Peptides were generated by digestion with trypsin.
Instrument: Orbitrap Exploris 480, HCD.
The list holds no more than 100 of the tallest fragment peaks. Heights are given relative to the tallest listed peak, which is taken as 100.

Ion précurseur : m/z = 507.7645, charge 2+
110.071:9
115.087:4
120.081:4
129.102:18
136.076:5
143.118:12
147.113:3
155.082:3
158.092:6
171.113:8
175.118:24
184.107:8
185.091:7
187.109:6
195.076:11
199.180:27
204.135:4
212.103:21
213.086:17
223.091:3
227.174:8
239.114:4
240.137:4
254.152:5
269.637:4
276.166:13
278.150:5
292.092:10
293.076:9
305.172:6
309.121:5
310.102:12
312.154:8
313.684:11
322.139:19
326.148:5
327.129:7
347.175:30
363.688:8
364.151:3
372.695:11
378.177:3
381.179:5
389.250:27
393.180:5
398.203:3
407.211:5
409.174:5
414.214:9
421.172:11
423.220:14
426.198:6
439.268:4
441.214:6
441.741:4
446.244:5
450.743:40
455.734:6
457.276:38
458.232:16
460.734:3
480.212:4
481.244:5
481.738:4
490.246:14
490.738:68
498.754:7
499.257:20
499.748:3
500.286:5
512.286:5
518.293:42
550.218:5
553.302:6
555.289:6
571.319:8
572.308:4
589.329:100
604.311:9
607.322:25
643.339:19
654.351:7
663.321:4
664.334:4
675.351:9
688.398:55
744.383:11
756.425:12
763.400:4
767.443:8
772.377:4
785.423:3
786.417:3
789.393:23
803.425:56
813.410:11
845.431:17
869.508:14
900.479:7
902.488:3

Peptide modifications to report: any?
No modifications to list.

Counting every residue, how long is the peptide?
9 residues.

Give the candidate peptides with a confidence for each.
NPDVAELTR
P(correct): 99%

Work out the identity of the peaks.
589.33 → y(5)
803.43 → y(7)
688.40 → y(6)
518.29 → y(4)
450.74 → y(8)++
389.25 → y(3)
175.12 → y(1)
212.10 → b(2)
213.09 → internal-PD
276.17 → y(2)
143.12 → internal-VA-CO
310.10 → b(3)-NH3
195.08 → b(2)-NH3
184.11 → a(2)
571.32 → y(5)-H2O
312.15 → internal-PDV
171.11 → internal-VA
498.75 → prec-H2O++
900.48 → y(8)
327.13 → b(3)
185.09 → internal-PD-CO
158.09 → y(1)-NH3
426.20 → b(4)
409.17 → b(4)-NH3
309.12 → b(3)-H2O
500.29 → y(4)-H2O
441.74 → y(8)-H2O++
572.31 → y(5)-NH3
480.21 → b(5)-NH3
398.20 → a(4)
Probably mixed in: TKNNPVLIGEPGVGK (3+, m/z 508.29): y(1) 147.11, y(2) 204.14, y(5) 457.28, b(4) 458.23, b(5) 555.29, y(7) 643.34, b(6) 654.35, y(8) 756.43, b(7) 767.44, y(9) 869.51